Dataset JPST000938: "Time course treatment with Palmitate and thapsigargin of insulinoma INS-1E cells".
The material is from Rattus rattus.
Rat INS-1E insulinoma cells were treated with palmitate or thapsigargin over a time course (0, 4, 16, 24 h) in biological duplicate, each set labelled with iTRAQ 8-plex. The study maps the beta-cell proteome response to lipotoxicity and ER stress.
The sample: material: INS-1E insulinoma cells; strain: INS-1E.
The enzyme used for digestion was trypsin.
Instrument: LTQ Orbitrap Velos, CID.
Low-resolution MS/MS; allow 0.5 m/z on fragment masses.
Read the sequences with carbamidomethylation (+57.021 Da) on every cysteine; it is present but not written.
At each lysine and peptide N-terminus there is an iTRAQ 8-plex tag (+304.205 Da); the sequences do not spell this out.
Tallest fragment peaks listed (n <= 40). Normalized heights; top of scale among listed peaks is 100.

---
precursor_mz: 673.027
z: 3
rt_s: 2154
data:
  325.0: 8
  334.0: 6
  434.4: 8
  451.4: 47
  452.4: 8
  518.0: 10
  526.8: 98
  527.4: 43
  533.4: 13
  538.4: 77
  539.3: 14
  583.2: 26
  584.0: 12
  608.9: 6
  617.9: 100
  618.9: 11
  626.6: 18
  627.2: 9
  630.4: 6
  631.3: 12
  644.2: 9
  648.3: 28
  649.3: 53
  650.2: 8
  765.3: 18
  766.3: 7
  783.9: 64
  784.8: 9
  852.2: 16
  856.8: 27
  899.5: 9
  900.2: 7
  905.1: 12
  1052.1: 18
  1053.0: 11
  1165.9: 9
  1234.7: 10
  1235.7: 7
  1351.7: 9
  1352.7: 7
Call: EVDEQM(ox)LSVQSK
ID confidence: confident
Mods: oxidation on M6 | Molecular formula: C71[13C]14H145N21[15N]2O30S | Monoisotopic mass: 2016.0659 Da | Bonds covered: 8 of 11 | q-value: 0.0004 | Protein: Tubulin beta chain (Tubb4a, A6KQR9) | Residues: 325-336 | Order not shown by the fragments: E1-V2, E4-M6
Explained peaks:
334.0  y3++
434.4  b1 or y1-NH3
451.4  y1
452.4  y1 isotope
518.0  b6-H2O++
526.8  b6++
533.4  b2
538.4  y2
539.3  y2 isotope
583.2  b7++
617.9  b8-H2O++
626.6  b8++
630.4  b3-H2O
648.3  b3
649.3  y3-NH3
650.2  y3-NH3 isotope
765.3  y4
766.3  y4 isotope
783.9  b11++
852.2  y5
1351.7  b9